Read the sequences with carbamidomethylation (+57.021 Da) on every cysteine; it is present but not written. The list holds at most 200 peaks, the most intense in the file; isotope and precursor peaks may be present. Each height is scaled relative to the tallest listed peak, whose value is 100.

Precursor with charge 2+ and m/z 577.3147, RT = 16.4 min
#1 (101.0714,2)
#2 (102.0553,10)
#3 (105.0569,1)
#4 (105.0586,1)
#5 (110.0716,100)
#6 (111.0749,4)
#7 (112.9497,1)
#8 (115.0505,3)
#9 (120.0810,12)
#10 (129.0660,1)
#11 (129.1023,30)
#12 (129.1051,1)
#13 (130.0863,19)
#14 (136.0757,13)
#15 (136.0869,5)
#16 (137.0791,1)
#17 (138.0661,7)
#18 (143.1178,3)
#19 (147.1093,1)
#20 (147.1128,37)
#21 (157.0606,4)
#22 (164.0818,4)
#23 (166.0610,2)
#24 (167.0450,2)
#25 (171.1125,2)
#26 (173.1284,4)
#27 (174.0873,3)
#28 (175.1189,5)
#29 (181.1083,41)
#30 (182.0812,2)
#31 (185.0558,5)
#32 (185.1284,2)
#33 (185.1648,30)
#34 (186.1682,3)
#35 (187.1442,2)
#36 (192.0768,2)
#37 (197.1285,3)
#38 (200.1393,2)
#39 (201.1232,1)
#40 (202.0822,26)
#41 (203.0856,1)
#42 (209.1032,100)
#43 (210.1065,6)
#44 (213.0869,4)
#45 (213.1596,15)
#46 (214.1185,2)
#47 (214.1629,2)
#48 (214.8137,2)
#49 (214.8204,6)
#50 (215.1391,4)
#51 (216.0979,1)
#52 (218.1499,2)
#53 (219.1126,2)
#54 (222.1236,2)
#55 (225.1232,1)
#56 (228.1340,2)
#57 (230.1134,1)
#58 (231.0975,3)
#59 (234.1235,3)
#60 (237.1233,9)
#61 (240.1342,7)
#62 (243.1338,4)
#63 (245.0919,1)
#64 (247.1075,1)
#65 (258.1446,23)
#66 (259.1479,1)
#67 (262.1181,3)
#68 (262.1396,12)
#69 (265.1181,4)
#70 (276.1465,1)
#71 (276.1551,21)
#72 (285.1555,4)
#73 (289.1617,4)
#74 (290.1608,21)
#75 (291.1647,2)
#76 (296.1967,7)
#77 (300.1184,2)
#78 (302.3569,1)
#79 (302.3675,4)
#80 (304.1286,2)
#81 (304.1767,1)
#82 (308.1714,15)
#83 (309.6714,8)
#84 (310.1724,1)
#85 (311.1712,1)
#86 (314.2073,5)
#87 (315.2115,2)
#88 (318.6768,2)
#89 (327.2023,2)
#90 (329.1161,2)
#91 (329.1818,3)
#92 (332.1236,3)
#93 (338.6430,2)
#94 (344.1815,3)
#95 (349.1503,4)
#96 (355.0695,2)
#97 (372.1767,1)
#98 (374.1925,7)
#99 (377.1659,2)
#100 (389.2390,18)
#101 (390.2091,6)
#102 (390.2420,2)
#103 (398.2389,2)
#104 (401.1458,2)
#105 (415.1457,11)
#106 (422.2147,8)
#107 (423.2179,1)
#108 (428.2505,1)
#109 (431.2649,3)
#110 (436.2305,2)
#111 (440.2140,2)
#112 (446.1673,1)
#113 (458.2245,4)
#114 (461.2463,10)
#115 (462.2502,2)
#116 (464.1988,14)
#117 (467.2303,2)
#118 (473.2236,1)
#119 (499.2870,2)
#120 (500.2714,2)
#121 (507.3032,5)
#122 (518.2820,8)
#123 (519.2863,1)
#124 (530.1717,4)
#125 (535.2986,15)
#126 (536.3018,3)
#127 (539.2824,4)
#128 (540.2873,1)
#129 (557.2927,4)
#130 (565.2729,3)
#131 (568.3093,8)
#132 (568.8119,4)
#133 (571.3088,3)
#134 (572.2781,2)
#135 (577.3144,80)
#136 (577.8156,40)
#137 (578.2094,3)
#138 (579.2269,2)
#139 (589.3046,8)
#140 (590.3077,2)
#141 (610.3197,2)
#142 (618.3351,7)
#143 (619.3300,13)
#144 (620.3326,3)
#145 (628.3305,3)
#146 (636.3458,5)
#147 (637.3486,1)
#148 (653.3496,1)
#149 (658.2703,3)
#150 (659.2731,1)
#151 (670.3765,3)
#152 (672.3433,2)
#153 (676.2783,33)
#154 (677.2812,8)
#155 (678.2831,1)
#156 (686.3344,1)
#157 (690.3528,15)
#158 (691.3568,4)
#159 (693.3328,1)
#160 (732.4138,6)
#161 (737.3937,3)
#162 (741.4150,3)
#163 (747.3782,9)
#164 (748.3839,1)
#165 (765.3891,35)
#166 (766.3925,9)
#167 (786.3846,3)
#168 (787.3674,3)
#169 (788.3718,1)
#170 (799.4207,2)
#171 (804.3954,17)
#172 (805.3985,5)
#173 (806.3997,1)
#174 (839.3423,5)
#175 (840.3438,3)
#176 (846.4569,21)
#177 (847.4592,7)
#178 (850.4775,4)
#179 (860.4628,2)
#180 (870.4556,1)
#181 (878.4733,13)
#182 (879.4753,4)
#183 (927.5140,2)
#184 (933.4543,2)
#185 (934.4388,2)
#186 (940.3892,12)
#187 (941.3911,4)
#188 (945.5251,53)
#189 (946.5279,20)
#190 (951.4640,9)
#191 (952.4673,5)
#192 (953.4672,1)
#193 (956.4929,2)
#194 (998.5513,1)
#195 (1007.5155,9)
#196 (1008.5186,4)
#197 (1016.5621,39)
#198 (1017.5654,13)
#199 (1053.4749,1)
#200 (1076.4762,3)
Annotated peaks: 102.0553 imm(E), 110.0716 imm(H), 111.0749 imm(H) iso1, 129.1023 y1-H2O, 130.0863 y1-NH3, 143.1178 internal AV-CO, 147.1128 y1, 171.1125 internal AV, 181.1083 a2, 187.1442 internal IT-CO, 197.1285 internal IT-H2O, 200.1393 internal NI-CO, 209.1032 b2, 210.1065 b2 iso1, 213.0869 internal TE-H2O, 214.1185 internal VN, 215.1391 internal IT, 225.1232 internal EI-H2O, 228.1340 internal NI, 231.0975 internal TE, 243.1338 internal EI, 258.1446 y2-H2O, 259.1479 y2-H2O iso1, 276.1551 y2, 285.1555 internal AVN, 290.1608 b3-H2O, 291.1647 b3-H2O iso1, 308.1714 b3, 309.6714 b6-H2O++, 310.1724 b6-H2O++ iso1, 311.1712 internal NIT-H2O, 318.6768 b6++, 327.2023 internal VNI, 329.1818 internal NIT, 344.1815 internal ITE, 372.1767 internal EIE, 374.1925 b7-H2O++, 389.2390 y3, 390.2420 y3 iso1, 398.2389 internal AVNI, 422.2147 b4, 423.2179 b4 iso1, 428.2505 internal VNIT, 458.2245 internal NITE, 473.2236 internal TEIE, 500.2714 y4-H2O, 507.3032 a5, 518.2820 y4, 519.2863 y4 iso1, 535.2986 b5, 536.3018 b5 iso1, 568.3093 p-H2O++, 568.8119 p-H2O++ iso1, 577.3144 p++, 577.8156 p++ iso1, 618.3351 b6-H2O, 619.3300 y5, 620.3326 y5 iso1, 636.3458 b6, 637.3486 b6 iso1, 732.4138 y6, 737.3937 a7, 747.3782 b7-H2O, 748.3839 b7-H2O iso1, 765.3891 b7, 766.3925 b7 iso1, 846.4569 y7, 847.4592 y7 iso1, 850.4775 a8, 860.4628 b8-H2O, 878.4733 b8, 879.4753 b8 iso1, 927.5140 y8-H2O, 945.5251 y8, 946.5279 y8 iso1, 998.5513 y9-H2O, 1007.5155 b9, 1008.5186 b9 iso1, 1016.5621 y9, 1017.5654 y9 iso1
Best candidate: HAVNITEIEK
How sure: very strong
Mods: none | Theoretical neutral mass: 1152.6139 Da | Error: +0.8 ppm | Intensity explained: 66% | Cleavages seen: 9 of 9 | Measured neutral mass: 1152.615 Da | Residues the ladder does not order: none

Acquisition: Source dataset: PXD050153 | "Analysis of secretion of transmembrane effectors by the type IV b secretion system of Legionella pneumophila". Taxon: Legionella pneumophila. Digestion enzyme: trypsin. Spectra from Q Exactive, fragmentation method HCD.